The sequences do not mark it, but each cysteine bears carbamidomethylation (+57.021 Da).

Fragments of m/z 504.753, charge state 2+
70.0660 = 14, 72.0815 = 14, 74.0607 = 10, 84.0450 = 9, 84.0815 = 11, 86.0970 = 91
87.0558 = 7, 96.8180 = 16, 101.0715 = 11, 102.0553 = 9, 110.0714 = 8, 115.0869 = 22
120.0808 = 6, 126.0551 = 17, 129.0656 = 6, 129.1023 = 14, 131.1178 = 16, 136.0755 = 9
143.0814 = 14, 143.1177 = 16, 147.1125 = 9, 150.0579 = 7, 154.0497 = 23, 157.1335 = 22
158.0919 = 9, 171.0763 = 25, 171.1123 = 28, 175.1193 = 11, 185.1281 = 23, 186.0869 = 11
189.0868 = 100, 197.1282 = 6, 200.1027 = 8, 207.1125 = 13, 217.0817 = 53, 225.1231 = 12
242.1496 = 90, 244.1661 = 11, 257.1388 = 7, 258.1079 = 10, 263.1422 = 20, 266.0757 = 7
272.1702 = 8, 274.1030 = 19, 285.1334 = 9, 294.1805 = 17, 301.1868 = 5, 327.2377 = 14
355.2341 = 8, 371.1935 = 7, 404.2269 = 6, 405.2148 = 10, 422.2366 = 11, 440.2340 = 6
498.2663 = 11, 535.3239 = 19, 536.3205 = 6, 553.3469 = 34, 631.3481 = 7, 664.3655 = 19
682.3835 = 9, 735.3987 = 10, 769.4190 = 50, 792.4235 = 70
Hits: {"SEGAEIQFK": "99%"}
Theoretical neutral mass: 1007.4924 Da; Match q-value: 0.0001
Assigned peaks:
84.0450: imm(E-H2O)
84.0815: imm(K-NH3)
86.0970: imm(L/I)
101.0715: imm(Q)
102.0553: imm(E)
120.0808: imm(F)
129.1023: y1-H2O
147.1125: y1
189.0868: a2
217.0817: b2
258.1079: int EGA
274.1030: b3
294.1805: y2
371.1935: int EIQ
404.2269: y3-H2O
405.2148: y3-NH3
422.2366: y3
535.3239: y4
664.3655: y5
735.3987: y6
792.4235: y7

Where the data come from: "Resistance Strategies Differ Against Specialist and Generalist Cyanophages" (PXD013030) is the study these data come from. Recorded for this sample: organism: Synechococcus; treatment: uninfected. Proteolysis: trypsin. Acquired on Q Exactive with HCD.